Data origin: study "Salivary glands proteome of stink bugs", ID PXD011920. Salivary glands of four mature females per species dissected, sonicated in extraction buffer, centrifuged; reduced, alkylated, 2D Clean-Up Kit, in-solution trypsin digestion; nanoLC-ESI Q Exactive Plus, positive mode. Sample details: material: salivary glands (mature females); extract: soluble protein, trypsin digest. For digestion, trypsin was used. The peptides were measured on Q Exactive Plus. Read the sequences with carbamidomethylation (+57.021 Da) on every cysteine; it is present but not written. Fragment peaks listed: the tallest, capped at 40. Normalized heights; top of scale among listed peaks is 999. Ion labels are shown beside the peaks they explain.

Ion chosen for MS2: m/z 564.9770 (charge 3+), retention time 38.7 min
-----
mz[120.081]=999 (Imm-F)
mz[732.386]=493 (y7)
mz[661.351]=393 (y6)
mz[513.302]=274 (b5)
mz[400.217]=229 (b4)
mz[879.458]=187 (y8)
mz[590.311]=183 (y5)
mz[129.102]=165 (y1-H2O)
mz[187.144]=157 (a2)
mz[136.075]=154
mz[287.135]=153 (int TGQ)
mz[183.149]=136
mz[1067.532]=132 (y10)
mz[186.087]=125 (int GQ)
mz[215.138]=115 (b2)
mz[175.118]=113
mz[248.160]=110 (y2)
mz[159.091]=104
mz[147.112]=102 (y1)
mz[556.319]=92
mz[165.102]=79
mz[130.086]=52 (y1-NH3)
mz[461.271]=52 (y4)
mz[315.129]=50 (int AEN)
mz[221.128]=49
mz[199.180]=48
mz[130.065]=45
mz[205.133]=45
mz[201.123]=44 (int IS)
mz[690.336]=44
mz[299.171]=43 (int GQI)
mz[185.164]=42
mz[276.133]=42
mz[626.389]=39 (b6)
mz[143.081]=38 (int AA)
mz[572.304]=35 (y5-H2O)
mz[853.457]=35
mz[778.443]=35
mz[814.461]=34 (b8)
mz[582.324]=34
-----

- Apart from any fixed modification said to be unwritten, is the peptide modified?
  No, none.

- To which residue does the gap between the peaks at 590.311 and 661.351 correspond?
  Delta = 71.040; match: alanine (A) (residue mass 71.037).

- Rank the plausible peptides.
  1. ITGQIISTFAAENVTK [99%]